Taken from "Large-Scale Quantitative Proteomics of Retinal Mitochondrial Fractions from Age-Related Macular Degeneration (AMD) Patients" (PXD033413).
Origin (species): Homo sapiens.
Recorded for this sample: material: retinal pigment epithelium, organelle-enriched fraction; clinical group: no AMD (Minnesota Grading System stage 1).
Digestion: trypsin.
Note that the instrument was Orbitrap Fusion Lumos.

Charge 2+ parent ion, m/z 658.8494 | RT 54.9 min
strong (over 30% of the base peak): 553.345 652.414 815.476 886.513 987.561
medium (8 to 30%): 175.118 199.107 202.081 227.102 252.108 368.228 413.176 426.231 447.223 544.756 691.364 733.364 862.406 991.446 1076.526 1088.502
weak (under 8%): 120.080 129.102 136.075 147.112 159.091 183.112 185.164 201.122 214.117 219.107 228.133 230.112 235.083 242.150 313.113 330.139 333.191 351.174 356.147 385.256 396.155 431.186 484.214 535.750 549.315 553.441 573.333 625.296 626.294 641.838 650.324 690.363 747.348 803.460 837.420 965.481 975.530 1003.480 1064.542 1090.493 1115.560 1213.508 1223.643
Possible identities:
#1 SNQTAYVPAPLR, probability 0.99
Modified residues: none; Elemental formula: C58H93N17O18; Theoretical neutral mass: 1315.6884 Da; Mass error: -3.2 ppm; Bonds covered: 8 of 11; Protein's organism: Homo sapiens; Measured neutral mass: 1315.684 Da; Order not shown by the fragments: S1-N2, P8-A9, P10-L11
Identified fragments:
136.075  imm Y
175.118  y1
202.081  b2
230.112  int(QT)
313.113  b3-NH3
330.139  b3
368.228  y3-NH3
385.256  y3
413.176  b4-H2O
431.186  b4
484.214  b5-H2O
553.345  y5
652.414  y6
815.476  y7
886.513  y8
987.561  y9